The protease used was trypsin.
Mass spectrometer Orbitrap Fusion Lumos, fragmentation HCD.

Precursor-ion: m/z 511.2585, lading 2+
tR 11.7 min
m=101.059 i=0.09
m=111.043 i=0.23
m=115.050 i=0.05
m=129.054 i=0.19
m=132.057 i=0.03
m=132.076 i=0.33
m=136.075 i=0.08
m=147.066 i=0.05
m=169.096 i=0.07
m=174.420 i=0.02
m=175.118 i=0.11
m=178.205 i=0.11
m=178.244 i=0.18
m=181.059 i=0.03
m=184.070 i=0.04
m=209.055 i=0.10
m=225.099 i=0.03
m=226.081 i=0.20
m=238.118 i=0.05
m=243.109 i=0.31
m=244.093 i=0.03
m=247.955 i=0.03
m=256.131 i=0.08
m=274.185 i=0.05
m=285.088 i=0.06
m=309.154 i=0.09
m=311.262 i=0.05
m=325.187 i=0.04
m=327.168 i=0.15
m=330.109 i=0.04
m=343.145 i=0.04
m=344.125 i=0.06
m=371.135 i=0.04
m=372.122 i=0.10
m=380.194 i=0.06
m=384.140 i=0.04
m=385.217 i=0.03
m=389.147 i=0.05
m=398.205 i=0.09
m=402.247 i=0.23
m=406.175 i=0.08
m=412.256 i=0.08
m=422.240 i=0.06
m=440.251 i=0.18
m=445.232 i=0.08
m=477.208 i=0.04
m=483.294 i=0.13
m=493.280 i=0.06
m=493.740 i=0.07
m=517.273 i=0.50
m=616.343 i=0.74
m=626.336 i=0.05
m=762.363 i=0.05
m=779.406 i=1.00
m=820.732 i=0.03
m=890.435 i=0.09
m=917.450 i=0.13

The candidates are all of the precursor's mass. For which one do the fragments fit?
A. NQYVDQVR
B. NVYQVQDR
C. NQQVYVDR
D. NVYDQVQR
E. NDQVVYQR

A, sequence NQYVDQVR.

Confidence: 99%
Assignments: {"136.08": "Imm-Y", "175.12": "y1", "225.10": "b2-H2O", "226.08": "b2-NH3", "243.11": "b2", "244.09": "int(DQ)", "274.19": "y2", "385.22": "y3-NH3", "389.15": "b3-NH3", "402.25": "y3", "406.18": "b3", "445.23": "y7-H2O++", "517.27": "y4", "616.34": "y5", "779.41": "y6", "890.44": "y7-NH3"}